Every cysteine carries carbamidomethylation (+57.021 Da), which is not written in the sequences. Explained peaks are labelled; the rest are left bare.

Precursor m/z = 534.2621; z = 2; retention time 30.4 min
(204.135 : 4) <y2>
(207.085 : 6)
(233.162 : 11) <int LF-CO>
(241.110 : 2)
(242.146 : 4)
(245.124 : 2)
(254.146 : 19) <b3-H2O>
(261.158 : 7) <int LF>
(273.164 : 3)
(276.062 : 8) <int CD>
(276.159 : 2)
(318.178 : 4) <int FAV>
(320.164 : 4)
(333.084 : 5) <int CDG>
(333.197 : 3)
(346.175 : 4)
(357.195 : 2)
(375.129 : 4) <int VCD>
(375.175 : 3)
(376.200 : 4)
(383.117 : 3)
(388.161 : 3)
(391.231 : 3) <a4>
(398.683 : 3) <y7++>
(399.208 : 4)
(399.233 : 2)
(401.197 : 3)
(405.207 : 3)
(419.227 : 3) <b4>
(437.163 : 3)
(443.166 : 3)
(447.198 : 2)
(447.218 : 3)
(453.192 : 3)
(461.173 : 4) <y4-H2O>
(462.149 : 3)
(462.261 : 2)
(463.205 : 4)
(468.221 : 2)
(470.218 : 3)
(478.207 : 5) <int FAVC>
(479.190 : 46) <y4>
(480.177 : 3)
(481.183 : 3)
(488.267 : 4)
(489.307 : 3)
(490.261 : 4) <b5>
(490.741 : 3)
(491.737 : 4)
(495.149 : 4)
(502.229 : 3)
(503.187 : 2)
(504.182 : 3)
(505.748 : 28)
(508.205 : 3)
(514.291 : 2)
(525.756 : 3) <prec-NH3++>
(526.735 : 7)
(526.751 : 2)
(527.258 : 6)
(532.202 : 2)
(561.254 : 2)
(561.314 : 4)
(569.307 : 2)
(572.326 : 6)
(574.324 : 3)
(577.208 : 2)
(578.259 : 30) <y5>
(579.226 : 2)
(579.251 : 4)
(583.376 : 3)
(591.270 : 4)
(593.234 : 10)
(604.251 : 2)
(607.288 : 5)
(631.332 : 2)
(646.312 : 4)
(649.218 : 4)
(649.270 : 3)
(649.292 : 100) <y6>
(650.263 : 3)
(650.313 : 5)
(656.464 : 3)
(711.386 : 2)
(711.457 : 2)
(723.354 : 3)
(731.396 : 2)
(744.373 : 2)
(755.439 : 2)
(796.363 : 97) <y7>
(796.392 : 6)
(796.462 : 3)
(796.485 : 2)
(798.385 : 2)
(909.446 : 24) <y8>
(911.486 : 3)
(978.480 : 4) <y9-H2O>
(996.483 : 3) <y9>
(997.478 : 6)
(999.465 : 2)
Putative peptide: ASLFAVCDGK
Reliability: 0.99
PTMs: only the fixed ones
Formula: C46H74N12O15S
Precursor error: -2.0 ppm
Intensity explained: 58%
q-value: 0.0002
Organism: Caulobacter vibrioides
Specificity: one end was not made by the enzyme

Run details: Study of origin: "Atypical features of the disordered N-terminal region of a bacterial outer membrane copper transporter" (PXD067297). Organism of origin: Caulobacter vibrioides NA1000. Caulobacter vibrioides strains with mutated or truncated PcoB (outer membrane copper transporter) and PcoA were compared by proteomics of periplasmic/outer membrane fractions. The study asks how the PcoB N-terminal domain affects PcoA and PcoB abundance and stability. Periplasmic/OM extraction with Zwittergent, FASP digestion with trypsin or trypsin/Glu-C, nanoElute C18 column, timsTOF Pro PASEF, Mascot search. The sample: strain: NA1000; medium: PYE. Proteolysis: trypsin. The mass spectrometer was timsTOF Pro.